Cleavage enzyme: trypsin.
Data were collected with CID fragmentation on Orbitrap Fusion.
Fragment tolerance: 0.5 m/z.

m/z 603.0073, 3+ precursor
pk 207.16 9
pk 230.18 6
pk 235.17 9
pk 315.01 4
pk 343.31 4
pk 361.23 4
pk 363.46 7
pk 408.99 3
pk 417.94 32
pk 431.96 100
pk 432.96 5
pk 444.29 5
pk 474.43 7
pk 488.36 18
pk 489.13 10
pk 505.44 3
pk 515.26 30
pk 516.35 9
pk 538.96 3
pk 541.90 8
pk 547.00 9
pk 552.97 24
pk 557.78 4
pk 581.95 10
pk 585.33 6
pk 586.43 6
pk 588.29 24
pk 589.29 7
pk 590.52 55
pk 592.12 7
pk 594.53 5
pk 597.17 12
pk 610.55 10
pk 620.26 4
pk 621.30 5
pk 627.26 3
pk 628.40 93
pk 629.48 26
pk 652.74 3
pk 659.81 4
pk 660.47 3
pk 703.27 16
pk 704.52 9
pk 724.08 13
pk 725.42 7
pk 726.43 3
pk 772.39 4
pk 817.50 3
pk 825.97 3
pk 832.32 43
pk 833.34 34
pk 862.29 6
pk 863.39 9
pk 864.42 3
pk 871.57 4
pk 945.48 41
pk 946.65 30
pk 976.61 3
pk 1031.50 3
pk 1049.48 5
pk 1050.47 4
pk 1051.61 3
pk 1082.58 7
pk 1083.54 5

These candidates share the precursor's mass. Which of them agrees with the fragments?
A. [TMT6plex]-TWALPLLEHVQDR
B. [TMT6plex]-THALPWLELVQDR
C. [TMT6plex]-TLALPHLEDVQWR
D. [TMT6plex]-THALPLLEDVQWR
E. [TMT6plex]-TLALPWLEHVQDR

Best fit: C

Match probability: 99%
Marked peaks:
  361.23 y_2
  431.96 b_6(2+)
  444.29 b_2
  488.36 b_7(2+)
  515.26 b_3
  516.35 b_3 iso1
  541.90 y_8(2+)
  552.97 b_8(2+)
  588.29 y_4
  589.29 y_4 iso1
  590.52 y_9(2+)
  597.17 parent-H2O(3+)
  610.55 b_9(2+)
  628.40 b_4
  629.48 b_4 iso1
  659.81 b_10(2+)
  703.27 y_5
  724.08 b_11(2+)
  725.42 b_5
  726.43 b_5 iso1
  832.32 y_6
  945.48 y_7
  946.65 y_7 iso1
  1082.58 y_8
  1083.54 y_8 iso1